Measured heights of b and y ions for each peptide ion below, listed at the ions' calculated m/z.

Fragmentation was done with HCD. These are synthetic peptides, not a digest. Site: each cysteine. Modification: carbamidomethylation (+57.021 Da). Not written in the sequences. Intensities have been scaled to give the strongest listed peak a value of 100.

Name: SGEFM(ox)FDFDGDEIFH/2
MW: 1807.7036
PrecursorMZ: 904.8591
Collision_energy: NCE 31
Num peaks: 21
145.061 25 b2
156.077 100 y1
274.103 80 b3
303.145 93 y2
416.229 19 y3
421.172 28 b4
545.272 18 y4
568.207 23 b5
660.299 6 y5
694.777 4 y11 2+
715.276 6 b6
717.320 42 y6
768.311 5 y12 2+
830.303 7 b7
832.347 34 y7
977.371 2 b8
979.416 35 y8
1094.443 44 y9
1241.511 53 y10
1388.546 12 y11
1535.615 3 y12

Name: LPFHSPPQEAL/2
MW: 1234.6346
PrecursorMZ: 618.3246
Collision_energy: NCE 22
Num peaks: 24
132.102 6 y1
203.139 15 y2
211.144 1 b2
332.182 5 y3
358.213 1 b3
388.708 1 b7 2+
452.737 8 b8 2+
460.240 1 y4
495.271 4 b4
517.259 62 b9 2+
552.777 100 b10 2+
557.293 3 y5
561.783 11 y10 2+
582.303 10 b5
654.346 10 y6
679.356 2 b6
741.378 3 y7
776.409 1 b7
878.437 1 y8
904.468 14 b8
1025.505 2 y9
1033.510 18 b9
1104.547 6 b10
1122.558 2 y10

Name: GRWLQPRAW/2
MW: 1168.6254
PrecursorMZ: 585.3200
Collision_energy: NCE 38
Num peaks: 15
205.097 39 y1
214.130 39 b2
276.134 18 y2
400.209 12 b3
432.235 8 y3
447.756 40 b7 2+
483.275 8 b8 2+
513.293 20 b4
529.288 81 y4
556.809 9 y8 2+
641.352 100 b5
657.347 54 y5
738.405 5 b6
770.431 78 y6
956.510 81 y7

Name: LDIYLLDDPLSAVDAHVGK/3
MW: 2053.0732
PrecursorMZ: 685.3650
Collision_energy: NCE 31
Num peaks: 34
147.113 6 y1
204.134 30 y2
229.118 90 b2
303.203 18 y3
342.202 98 b3
363.201 5 y7 2+
398.719 2 y8 2+
440.262 21 y4
442.235 8 y9 2+
498.777 2 y10 2+
505.266 70 b4
511.299 28 y5
547.304 87 y11 2+
604.817 33 y12 2+
618.350 25 b5
626.326 48 y6
662.331 36 y13 2+
718.873 67 y14 2+
725.394 43 y7
731.434 7 b6
775.415 60 y15 2+
796.431 50 y8
846.461 5 b7
856.946 40 y16 2+
883.463 100 y9
913.488 8 y17 2+
961.488 11 b8
971.002 2 y18 2+
996.547 15 y10
1058.540 2 b9
1093.600 62 y11
1208.627 16 y12
1323.654 25 y13
1436.738 12 y14

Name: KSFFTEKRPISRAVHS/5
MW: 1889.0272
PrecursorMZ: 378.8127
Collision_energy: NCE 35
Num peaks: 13
106.050 44 y1
207.111 100 y4 2+
243.109 19 y2
363.203 16 b3
384.232 19 y10 3+
427.246 18 y11 3+
460.928 26 y12 3+
509.951 16 y13 3+
511.796 10 y9 2+
575.844 32 y10 2+
640.365 31 y11 2+
690.889 32 y12 2+
866.484 10 y8

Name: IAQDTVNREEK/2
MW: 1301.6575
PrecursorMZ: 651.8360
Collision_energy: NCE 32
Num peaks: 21
147.113 56 y1
185.128 25 b2
276.155 14 y2
313.187 11 b3
428.214 4 b4
438.233 6 y7 2+
495.746 4 y8 2+
514.262 15 b9 2+
529.262 5 b5
559.775 53 y9 2+
561.299 10 y4
578.783 27 b10 2+
595.294 100 y10 2+
675.342 33 y5
774.410 24 y6
875.458 50 y7
990.485 69 y8
1027.517 25 b9
1118.544 32 y9
1156.559 23 b10
1189.581 17 y10